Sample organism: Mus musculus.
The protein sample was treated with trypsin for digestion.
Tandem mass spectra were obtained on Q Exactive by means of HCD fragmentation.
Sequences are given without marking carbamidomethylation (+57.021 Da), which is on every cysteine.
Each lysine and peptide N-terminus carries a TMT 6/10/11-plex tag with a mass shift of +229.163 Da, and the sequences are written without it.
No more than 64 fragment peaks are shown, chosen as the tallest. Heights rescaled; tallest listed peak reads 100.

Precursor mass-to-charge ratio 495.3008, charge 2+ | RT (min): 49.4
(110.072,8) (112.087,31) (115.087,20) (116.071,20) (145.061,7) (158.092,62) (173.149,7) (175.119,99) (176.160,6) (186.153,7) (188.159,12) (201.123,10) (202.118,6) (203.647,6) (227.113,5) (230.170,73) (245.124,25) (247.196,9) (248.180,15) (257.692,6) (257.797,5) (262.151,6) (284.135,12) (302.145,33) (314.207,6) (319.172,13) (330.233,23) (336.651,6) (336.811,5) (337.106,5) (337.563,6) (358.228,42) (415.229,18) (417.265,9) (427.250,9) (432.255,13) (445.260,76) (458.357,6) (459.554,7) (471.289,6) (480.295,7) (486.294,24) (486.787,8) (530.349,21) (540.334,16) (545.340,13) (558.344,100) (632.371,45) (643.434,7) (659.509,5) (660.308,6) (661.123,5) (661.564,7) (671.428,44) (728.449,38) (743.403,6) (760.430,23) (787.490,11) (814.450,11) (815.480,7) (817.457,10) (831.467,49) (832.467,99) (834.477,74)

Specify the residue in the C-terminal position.
The residue is arginine (R).

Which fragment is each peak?
  175.12 y_1 +R
  262.15 y_2 +S
  319.17 y_3 +G
  432.26 y_4 +L
  545.34 y_5 +L
  632.37 y_6 +S
  358.23 b_1 +Q
  445.26 b_2 +S
  558.34 b_3 +L
  671.43 b_4 +L
  728.45 b_5 +G
  815.48 b_6 +S
  158.09 y_1-NH3
  245.12 y_2-NH3
  302.15 y_3-NH3
  415.23 y_4-NH3
  427.25 b_2-H2O
  540.33 b_3-H2O
  330.23 a_1
  417.27 a_2
  530.35 a_3
  643.43 a_4
  787.49 a_6
  486.29 precursor-H2O^2+
  486.79 precursor-NH3^2+
  145.06 internal GS
  201.12 internal SL
  314.21 internal SLL
  112.09 imm R-NH3
  230.17 cleaved tag

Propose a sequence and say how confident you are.
- QSLLGSR: secure

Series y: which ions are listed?
y1, y2, y3, y4, y5 and y6.

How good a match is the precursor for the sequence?
We calculate m/z 495.3007, so the error is +0.2 ppm.

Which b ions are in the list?
b1, b2, b3, b4, b5 and b6.

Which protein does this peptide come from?
Rho guanine nucleotide exchange factor 2 (Arhgef2, Q60875), residues 132 to 138.